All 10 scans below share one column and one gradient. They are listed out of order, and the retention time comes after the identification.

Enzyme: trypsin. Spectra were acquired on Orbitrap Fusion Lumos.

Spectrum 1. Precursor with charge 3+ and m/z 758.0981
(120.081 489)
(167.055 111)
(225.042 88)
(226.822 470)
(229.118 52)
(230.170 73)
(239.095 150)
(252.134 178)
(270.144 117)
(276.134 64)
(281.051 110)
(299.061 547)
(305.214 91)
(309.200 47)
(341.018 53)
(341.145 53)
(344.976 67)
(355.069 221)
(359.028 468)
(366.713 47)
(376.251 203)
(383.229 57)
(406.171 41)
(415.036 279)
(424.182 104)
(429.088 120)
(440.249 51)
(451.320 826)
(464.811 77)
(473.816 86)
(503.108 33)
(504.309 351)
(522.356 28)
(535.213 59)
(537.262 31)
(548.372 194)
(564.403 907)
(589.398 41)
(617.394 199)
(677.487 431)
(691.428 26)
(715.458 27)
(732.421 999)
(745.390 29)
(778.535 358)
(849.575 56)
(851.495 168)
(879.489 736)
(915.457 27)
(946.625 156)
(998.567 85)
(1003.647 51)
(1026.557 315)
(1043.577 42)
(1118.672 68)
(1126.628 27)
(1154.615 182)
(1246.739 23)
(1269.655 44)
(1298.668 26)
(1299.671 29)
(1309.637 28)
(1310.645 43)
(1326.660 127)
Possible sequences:
1) [TMTpro]-AQLDFFQN[Deamidated]GPATLLK[TMTpro] (prob. 99%)
Peak assignments:
  120.081 imm F
  229.118 int. LD
  252.134 int. PAT-H2O
  270.144 int. PAT
  276.134 int. FQ
  305.214 intact tag
  341.145 int. N[Deamidated]GPA
  376.251 b1
  383.229 int. PATL
  451.320 y1
  464.811 y6-H2O^2+
  473.816 y6^2+
  504.309 b2
  564.403 y2
  589.398 a3
  617.394 b3
  677.487 y3
  732.421 b4
  778.535 y4
  849.575 y5
  851.495 a5
  879.489 b5
  946.625 y6
  998.567 a6
  1003.647 y7
  1026.557 b6
  1118.672 y8
  1126.628 a7
  1154.615 b7
  1246.739 y9
  1298.668 a9
  1299.671 a9 13C
  1309.637 b9-NH3
  1310.645 b9-NH3 13C
  1326.660 b9
Retention time: 89.1 min

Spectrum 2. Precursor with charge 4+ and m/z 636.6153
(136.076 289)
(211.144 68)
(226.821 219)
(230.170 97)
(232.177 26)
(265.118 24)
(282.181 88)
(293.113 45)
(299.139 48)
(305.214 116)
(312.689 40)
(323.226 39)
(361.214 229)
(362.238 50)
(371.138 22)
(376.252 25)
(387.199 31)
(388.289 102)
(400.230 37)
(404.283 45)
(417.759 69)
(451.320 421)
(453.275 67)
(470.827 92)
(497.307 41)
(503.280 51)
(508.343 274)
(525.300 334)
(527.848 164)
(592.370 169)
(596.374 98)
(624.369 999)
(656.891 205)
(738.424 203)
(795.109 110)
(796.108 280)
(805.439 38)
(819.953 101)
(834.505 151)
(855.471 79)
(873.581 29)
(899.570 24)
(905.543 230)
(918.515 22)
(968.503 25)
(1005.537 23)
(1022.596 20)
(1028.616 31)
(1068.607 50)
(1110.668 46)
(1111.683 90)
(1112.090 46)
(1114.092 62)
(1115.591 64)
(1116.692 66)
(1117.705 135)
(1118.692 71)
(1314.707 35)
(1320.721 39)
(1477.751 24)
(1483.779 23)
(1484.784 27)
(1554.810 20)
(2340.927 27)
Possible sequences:
1) [TMTpro]-GYVPLAYYEENK[TMTpro]GK[TMTpro] (prob. 99%)
Peak assignments:
  136.076 imm Y
  211.144 int. PL
  265.118 int. YE-CO
  282.181 int. PLA
  293.113 int. YE
  305.214 intact tag
  362.238 b1
  451.320 y1
  470.827 y3^2+
  497.307 a2
  508.343 y2
  525.300 b2
  527.848 y4^2+
  592.370 y5^2+
  596.374 a3
  624.369 b3
  656.891 y6^2+
  738.424 y7^2+
  805.439 int. EENK[TMTpro]
  819.953 y8^2+
  834.505 b5
  855.471 y9^2+
  905.543 b6
  1068.607 b7
Retention time: 70.3 min

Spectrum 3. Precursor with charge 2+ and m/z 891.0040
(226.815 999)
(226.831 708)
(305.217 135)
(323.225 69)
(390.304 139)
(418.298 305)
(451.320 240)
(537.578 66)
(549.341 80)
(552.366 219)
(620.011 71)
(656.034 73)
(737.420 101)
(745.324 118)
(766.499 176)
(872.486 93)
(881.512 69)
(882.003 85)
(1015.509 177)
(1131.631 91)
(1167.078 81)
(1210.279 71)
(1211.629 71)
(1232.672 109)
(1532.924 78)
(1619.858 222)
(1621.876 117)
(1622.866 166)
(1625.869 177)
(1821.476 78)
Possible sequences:
1) [TMTpro]-LMTSYDTLTK[TMTpro] (prob. 99%)
Peak assignments:
  305.217 intact tag
  390.304 a1
  418.298 b1
  451.320 y1
  549.341 b2
  552.366 y2
  737.420 b4
  766.499 y4
  882.003 parent-H2O^2+
  1015.509 b6
  1131.631 y7
  1211.629 b8-H2O
  1232.672 y8
Retention time: 72.7 min

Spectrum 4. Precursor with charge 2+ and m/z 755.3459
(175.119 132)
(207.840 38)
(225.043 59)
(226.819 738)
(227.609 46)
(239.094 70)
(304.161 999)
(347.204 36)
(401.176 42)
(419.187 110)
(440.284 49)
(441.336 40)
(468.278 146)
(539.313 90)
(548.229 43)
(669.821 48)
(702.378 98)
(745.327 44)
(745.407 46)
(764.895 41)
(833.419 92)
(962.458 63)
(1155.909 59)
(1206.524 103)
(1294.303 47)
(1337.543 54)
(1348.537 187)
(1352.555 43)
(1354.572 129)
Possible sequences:
1) [TMTpro]-YAYMEEN[Deamidated]ER (prob. 99%)
Peak assignments:
  175.119 y1
  304.161 y2
  401.176 y3-H2O
  419.187 y3
  440.284 a1
  468.278 b1
  539.313 b2
  548.229 y4
  702.378 b3
  833.419 b4
  962.458 b5
  1206.524 b7
Retention time: 48.6 min

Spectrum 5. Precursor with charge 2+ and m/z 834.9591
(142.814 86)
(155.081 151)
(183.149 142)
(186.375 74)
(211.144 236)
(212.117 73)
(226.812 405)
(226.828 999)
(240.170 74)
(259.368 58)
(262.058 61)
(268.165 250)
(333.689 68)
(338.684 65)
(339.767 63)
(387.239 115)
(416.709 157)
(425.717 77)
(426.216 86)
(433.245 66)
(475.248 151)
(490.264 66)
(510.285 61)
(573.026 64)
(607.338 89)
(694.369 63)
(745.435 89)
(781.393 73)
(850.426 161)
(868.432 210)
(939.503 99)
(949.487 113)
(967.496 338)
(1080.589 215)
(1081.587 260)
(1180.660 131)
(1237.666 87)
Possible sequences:
1) [TMTpro]-TNSSSSVLVGPLFG (prob. 99%)
Peak assignments:
  268.165 int. GPL
  433.245 y4
  490.264 y5
  607.338 b3
  694.369 b4
  781.393 b5
  850.426 b6-H2O
  868.432 b6
  939.503 a7
  949.487 b7-H2O
  967.496 b7
  1080.589 b8
  1081.587 b8 13C
Retention time: 86.5 min

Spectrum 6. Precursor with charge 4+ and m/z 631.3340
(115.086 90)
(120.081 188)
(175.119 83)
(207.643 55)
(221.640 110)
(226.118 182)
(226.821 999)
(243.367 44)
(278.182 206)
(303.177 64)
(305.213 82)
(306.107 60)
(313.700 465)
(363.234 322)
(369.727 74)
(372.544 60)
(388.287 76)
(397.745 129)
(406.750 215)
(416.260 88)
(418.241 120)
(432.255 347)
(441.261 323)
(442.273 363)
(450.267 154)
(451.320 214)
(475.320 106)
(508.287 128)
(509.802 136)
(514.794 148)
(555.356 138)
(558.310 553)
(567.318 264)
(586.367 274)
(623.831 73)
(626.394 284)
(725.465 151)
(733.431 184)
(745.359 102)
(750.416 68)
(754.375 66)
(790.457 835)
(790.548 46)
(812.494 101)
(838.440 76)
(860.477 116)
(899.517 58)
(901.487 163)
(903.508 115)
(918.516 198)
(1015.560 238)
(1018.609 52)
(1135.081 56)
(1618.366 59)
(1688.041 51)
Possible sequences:
1) [TMTpro]-HLAVSSYAMENPQGFGLLQR (prob. 85%)
2) [TMTpro]-HLAVSSFSMENPQGFGLLQR (prob. 5%)
More than one peptide fits the precursor and some of the fragments.
Peak assignments (top candidate):
  120.081 imm F
  175.119 y1
  221.640 b1^2+
  226.118 int. PQ
  278.182 b2^2+
  303.177 y2
  305.213 intact tag
  313.700 b3^2+
  363.234 b4^2+
  397.745 b5-H2O^2+
  406.750 b5^2+
  416.260 y3
  441.261 b6-H2O^2+
  442.273 b1
  450.267 b6^2+
  508.287 y9^2+
  555.356 b2
  558.310 b8-H2O^2+
  567.318 b8^2+
  586.367 y5
  623.831 b9-H2O^2+
  626.394 b3
  725.465 b4
  733.431 y6
  754.375 b11^2+
  790.457 y7
  812.494 b5
  899.517 b6
  901.487 y8-NH3
  918.516 y8
  1015.560 y9
Retention time: 80.5 min

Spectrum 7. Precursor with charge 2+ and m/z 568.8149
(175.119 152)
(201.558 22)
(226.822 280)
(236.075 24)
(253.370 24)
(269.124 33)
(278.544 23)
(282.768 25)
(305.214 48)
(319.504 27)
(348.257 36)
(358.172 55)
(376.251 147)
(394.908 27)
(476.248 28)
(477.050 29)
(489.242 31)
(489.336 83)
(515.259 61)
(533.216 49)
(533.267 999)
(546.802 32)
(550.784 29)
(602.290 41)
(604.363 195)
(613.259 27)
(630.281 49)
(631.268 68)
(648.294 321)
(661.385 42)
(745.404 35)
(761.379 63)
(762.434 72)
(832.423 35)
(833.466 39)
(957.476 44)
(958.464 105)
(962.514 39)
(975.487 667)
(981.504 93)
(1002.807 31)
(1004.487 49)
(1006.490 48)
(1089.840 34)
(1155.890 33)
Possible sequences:
1) [TMTpro]-AIN[Deamidated]GTAER (prob. 99%)
Peak assignments:
  175.119 y1
  305.214 intact tag
  348.257 a1
  358.172 y3-NH3
  376.251 b1
  476.248 y4
  489.336 b2
  515.259 y5-H2O
  533.267 y5
  604.363 b3
  630.281 y6-H2O
  631.268 y6-NH3
  648.294 y6
  661.385 b4
  745.404 b5-NH3
  761.379 y7
  762.434 b5
  833.466 b6
  962.514 b7
Retention time: 33.5 min

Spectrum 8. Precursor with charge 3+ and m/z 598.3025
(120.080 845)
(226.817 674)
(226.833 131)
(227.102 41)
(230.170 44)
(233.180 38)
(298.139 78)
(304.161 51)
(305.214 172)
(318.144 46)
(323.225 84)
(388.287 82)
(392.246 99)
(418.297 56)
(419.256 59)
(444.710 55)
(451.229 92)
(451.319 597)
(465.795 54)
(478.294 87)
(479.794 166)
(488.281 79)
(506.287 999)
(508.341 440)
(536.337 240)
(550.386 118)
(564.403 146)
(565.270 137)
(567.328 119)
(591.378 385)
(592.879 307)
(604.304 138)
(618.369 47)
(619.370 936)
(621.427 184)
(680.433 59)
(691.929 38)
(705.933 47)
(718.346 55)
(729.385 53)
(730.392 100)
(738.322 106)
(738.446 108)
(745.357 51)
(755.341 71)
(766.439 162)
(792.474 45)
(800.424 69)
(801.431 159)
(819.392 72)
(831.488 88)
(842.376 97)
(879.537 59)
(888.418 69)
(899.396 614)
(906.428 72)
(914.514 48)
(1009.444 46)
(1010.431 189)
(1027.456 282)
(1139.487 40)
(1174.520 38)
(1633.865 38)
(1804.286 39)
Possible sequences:
1) [TMTpro]-SNLFQGSW[Trp->Kynurenin]NFER (prob. 90%)
Peak assignments:
  120.080 imm F
  304.161 y2
  305.214 intact tag
  392.246 b1
  451.229 y3
  478.294 a2
  488.281 b2-H2O
  506.287 b2
  565.270 y4
  591.378 a3
  619.370 b3
  738.322 y5-NH3
  738.446 a4
  755.341 y5
  766.439 b4
  842.376 y6
  899.396 y7
  1009.444 y8-H2O
  1010.431 y8-NH3
  1027.456 y8
  1174.520 y9
Retention time: 75.5 min

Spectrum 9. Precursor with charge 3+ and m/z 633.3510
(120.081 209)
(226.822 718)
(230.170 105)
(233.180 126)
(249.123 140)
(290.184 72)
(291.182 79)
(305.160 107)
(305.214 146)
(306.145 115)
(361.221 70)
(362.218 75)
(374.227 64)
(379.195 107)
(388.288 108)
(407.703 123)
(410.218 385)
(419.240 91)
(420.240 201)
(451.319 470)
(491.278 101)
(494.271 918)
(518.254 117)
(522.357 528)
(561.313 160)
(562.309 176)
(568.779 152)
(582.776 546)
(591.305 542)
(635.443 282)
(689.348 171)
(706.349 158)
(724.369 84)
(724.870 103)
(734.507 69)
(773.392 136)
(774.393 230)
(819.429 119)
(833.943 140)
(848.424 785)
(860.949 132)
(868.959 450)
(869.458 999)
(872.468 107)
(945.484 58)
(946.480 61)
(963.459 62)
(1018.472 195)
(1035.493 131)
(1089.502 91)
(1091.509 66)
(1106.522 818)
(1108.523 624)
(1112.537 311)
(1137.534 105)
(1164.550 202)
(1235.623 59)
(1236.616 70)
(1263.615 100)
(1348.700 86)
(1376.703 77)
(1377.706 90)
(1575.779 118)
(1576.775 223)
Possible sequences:
1) [TMTpro]-GRGQ[Deamidated]DSEEVIAK[TMTpro] (prob. 90%)
Peak assignments:
  305.214 intact tag
  410.218 b5^2+
  451.319 y1
  518.254 b7^2+
  522.357 y2
  582.776 b8^2+
  635.443 y3
  724.369 b11^2+
  724.870 b11^2+ 13C
  734.507 y4
  819.429 b5
  1018.472 b7-NH3
  1035.493 b7
  1164.550 b8
  1235.623 a9
  1236.616 a9 13C
  1263.615 b9
  1348.700 a10
  1376.703 b10
  1377.706 b10 13C
Retention time: 44.0 min

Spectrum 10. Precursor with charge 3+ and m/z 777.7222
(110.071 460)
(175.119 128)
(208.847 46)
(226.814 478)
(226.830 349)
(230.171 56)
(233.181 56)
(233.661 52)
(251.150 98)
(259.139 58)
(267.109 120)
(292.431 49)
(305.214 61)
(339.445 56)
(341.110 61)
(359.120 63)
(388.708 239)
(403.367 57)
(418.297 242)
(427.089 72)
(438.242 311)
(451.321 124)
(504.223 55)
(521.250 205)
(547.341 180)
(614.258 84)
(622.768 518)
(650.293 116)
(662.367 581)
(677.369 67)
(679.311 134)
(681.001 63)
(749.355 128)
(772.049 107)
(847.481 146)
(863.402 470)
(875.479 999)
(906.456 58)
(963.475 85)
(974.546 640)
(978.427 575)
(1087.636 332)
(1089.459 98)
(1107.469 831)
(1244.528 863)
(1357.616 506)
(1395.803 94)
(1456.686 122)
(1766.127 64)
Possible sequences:
1) [TMTpro]-IEDNVVIHEN[Deamidated]NVENMTR (prob. 95%)
Peak assignments:
  110.071 imm H
  175.119 y1
  251.150 int. IH
  259.139 y2-NH3
  267.109 int. HE
  305.214 intact tag
  341.110 int. EDN-H2O
  359.120 int. EDN
  418.297 b1
  504.223 y4-NH3
  521.250 y4
  547.341 b2
  614.258 y10-NH3^2+
  622.768 y10^2+
  650.293 y5
  662.367 b3
  677.369 b9^2+
  679.311 y11^2+
  749.355 y6
  772.049 parent-NH3^3+
  847.481 a5
  863.402 y7
  875.479 b5
  974.546 b6
  978.427 y8
  1087.636 b7
  1089.459 y9-H2O
  1107.469 y9
  1244.528 y10
  1357.616 y11
  1456.686 y12
Retention time: 60.6 min